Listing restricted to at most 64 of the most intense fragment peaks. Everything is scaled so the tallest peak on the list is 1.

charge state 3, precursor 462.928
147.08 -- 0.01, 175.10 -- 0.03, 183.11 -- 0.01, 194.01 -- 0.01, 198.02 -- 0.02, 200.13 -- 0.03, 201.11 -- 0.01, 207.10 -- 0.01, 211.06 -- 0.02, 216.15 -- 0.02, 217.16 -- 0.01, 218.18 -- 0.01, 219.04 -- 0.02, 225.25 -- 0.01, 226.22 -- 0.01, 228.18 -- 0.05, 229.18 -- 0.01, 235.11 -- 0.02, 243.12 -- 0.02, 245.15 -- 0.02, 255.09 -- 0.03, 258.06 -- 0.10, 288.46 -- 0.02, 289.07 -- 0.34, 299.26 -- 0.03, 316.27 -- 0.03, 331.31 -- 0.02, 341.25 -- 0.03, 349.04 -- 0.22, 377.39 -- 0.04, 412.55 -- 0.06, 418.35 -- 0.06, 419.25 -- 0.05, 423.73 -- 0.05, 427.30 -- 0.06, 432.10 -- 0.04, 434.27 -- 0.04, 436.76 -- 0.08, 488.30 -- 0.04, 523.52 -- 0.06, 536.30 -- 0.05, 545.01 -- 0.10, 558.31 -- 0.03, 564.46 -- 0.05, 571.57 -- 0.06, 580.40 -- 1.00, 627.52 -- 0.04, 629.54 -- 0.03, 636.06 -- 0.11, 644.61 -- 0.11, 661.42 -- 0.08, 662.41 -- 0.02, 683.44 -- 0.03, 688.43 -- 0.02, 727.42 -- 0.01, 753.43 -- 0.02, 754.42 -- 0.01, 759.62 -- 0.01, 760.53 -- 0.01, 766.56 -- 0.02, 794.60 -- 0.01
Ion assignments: 661.42 (y5), 488.30 (y8^2+), 545.01 (y9^2+), 580.40 (y10^2+), 644.61 (y11^2+), 228.18 (b2), 299.26 (b3), 627.52 (b6), 200.13 (a2), 662.41 (y5 M+1)
Possible peptides:
1) VQALNTVNQSK[+57.0215]K (prob. 0.70)

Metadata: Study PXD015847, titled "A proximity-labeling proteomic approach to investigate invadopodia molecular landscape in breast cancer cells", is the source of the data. The biological material was derived from Homo sapiens. Sample details: strain: MDA-MB-231; material: cells; extract: avidin pulldown of biotinylated proteins. The enzyme used for digestion was trypsin. What were the spectra measured on? LTQ Orbitrap Velos. Fragments were measured at unit resolution, so match them within 0.5 m/z.